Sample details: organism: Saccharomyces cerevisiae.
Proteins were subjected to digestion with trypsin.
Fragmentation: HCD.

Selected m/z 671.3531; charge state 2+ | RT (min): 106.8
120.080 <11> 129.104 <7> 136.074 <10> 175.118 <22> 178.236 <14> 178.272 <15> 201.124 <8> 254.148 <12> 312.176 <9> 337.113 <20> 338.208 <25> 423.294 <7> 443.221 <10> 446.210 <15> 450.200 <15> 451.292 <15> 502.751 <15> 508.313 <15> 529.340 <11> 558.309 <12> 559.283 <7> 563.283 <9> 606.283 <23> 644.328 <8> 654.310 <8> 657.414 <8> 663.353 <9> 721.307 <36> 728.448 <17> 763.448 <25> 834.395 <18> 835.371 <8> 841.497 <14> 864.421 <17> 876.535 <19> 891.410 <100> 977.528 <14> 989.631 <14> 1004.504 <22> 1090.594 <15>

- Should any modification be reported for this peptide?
  Yes, this peptide carries cyclisation to pyroglutamate on the N-terminus.

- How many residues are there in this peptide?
  Peptide length = 11 residues.

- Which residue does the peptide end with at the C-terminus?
  Arginine, i.e. R.

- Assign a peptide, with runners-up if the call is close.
  1. (pyro)-QLLLGLDYMHR (almost certain, 99%)

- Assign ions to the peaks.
  m/z 136.074: imm(Y)
m/z 175.118: y(1)
m/z 312.176: y(2)
m/z 338.208: b(3)
m/z 423.294: a(4)
m/z 443.221: y(3)
m/z 446.210: y(7)(2+)
m/z 451.292: b(4)
m/z 502.751: y(8)(2+)
m/z 508.313: b(5)
m/z 606.283: y(4)
m/z 721.307: y(5)
m/z 834.395: y(6)
m/z 891.410: y(7)
m/z 1004.504: y(8)

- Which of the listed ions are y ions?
  y1, y2, y3, y4, y5, y6, y7 and y8.

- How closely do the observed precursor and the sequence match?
  That is an error of +0.4 ppm, since the calculated m/z is 671.3528.